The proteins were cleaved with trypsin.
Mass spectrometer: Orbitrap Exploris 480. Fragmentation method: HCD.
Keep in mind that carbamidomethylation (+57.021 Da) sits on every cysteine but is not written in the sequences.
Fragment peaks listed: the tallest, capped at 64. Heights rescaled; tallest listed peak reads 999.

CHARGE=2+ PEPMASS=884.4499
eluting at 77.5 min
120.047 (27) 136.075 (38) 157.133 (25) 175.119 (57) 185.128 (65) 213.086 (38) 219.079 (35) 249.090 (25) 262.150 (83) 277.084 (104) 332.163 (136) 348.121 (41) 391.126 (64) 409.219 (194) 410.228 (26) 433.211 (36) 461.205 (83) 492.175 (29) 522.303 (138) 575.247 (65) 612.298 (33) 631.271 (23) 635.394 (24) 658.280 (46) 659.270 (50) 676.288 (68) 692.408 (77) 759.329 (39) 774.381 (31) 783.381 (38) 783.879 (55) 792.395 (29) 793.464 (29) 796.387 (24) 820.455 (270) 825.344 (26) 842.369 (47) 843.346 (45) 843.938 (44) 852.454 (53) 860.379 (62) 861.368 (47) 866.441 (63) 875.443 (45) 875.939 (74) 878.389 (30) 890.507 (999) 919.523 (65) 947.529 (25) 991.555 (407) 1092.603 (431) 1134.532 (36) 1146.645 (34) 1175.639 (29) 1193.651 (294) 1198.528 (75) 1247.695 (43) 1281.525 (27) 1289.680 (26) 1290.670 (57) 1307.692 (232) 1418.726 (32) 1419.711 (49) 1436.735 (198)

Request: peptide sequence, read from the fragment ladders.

The precursor at m/z 884.4499, charge 2+, has a neutral mass of 1766.885 Da.

y ions in order from the C-terminus, measured from water plus a proton (19.018):
y1 175.119: +156.101 = R
y2 262.150: +87.031 = S
y3 409.219: +147.069 = F
y4 522.303: +113.084 = L/I
y6 692.408: +170.105 = a gap that could be A + V, or G + L/I
y8 890.507: +198.099 = a gap that could be P + T
y9 991.555: +101.048 = T
y10 1092.603: +101.048 = T
y11 1193.651: +101.048 = T
y12 1307.692: +114.041 = N
y13 1436.735: +129.043 = E
Gap between the last y ion and the whole peptide (MH+): 331.16 = a stretch that the mass alone does not identify

b series from the N-terminal end, starting value H+ (1.007):
b2 185.128: +184.121 = a gap that could be A + L/I
b3 332.163: +147.035 = M(+15.99)
b4 461.205: +129.042 = E
b5 575.247: +114.042 = N
b? 878.389: +303.142 = a gap that could be M(+15.99) + R

Result: [184.121]M(+15.99)ENTTT[198.099][170.105]LFSR, incomplete where a mass is shown. Leu and Ile weigh the same, so both are written L.

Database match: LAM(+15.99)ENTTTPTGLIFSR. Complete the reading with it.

184.121 = LA (calculated 184.121)
198.099 = PT (calculated 198.100)
170.105 = GL (calculated 170.106)
Total: 1766.887 Da calculated, 1766.885 Da from the precursor.

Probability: 0.99
Fragment assignments: y1 at 175.119, y2 at 262.150, y3 at 409.219, y4 at 522.303, y6 at 692.408, y8 at 890.507, y9 at 991.555, y10 at 1092.603, y11 at 1193.651, y12 at 1307.692, y13 at 1436.735, y14^2 at 792.395, b2 at 185.128, b3 at 332.163, b4 at 461.205, b5 at 575.247, b8 at 878.389, y11-H2O at 1175.639, y12-H2O at 1289.680, y12-NH3 at 1290.670, y13-H2O at 1418.726, y13-NH3 at 1419.711, y14-H2O^2 at 783.381, y14-NH3^2 at 783.879, b6-CH4SO at 612.298, b6-H2O at 658.280, b6-NH3 at 659.270, b7-H2O at 759.329, b8-H2O at 860.379, b8-NH3 at 861.368, a2 at 157.133, a4 at 433.211, precursor-CH4SO^2 at 852.454, precursor-H2O^2 at 875.443, precursor-NH3^2 at 875.939, int AM(+15.99) at 219.079, int M(+15.99)E-CO at 249.090, int M(+15.99)E at 277.084, int AM(+15.99)E at 348.121, int M(+15.99)EN at 391.126, int M(+15.99)ENT at 492.175